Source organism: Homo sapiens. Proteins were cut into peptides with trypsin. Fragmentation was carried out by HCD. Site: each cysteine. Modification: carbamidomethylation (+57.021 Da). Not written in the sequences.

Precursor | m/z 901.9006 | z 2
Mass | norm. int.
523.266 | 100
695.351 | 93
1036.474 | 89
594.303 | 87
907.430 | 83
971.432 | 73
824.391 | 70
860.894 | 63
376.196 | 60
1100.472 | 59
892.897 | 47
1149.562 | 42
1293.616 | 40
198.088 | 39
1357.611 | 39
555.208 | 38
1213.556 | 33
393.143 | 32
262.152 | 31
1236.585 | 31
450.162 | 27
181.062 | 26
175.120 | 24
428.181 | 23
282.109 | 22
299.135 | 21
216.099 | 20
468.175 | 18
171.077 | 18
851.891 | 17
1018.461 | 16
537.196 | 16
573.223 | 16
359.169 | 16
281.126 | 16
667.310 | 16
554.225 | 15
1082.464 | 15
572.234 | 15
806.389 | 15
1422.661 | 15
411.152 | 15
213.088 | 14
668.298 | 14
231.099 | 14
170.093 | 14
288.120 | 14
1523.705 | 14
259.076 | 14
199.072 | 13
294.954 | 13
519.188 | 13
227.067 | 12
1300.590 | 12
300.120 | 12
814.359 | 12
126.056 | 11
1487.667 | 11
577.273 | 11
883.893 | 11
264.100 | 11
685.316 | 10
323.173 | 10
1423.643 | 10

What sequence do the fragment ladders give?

The precursor m/z of 901.9006 at charge 2+ translates to a neutral mass of 1801.787 Da.

y-ion ladder, read starting at the C-terminus, from H2O plus a proton (19.018):
y1 175.120: +156.102 = R
y2 262.152: +87.032 = S
y3 376.196: +114.044 = N
y4 523.266: +147.070 = F
y5 594.303: +71.037 = A
y6 695.351: +101.048 = T
y7 824.391: +129.040 = E
y8 971.432: +147.041 = M(+15.99)
y9 1100.472: +129.040 = E
y10 1213.556: +113.084 = L/I
y11 1300.590: +87.034 = S
y12 1357.611: +57.021 = G
Difference between MH+ and the last y ion: 445.18 = a gap, left open

That gives [gap 445.18]GSLEM(ox)ETAFNSR; these steps do not settle the rest. Mass does not tell L from I, so L stands for either.

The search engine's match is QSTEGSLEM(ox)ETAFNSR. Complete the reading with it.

QSTE accounts for the 445.18 gap (calc. 445.181).
The whole peptide comes to 1801.779 Da, against 1801.787 measured.

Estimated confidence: 99%
Peak identities: 175.120 [y1], 262.152 [y2], 376.196 [y3], 523.266 [y4], 594.303 [y5], 695.351 [y6], 824.391 [y7], 971.432 [y8], 1100.472 [y9], 1213.556 [y10], 1300.590 [y11], 1357.611 [y12], 216.099 [b2], 359.169 [y3-NH3], 577.273 [y5-NH3], 806.389 [y7-H2O], 907.430 [y8-CH4SO], 1036.474 [y9-CH4SO], 1082.464 [y9-H2O], 1149.562 [y10-CH4SO], 1236.585 [y11-CH4SO], 1293.616 [y12-CH4SO], 1422.661 [y13-CH4SO], 1523.705 [y14-CH4SO], 198.088 [b2-H2O], 199.072 [b2-NH3], 299.135 [b3-H2O], 300.120 [b3-NH3], 428.181 [b4-H2O], 572.234 [b6-H2O], 573.223 [b6-NH3], 685.316 [b7-H2O], 814.359 [b8-H2O], 892.897 [precursor-H2O^2], 213.088 [int. TE-H2O], 231.099 [int. TE], 288.120 [int. TEG]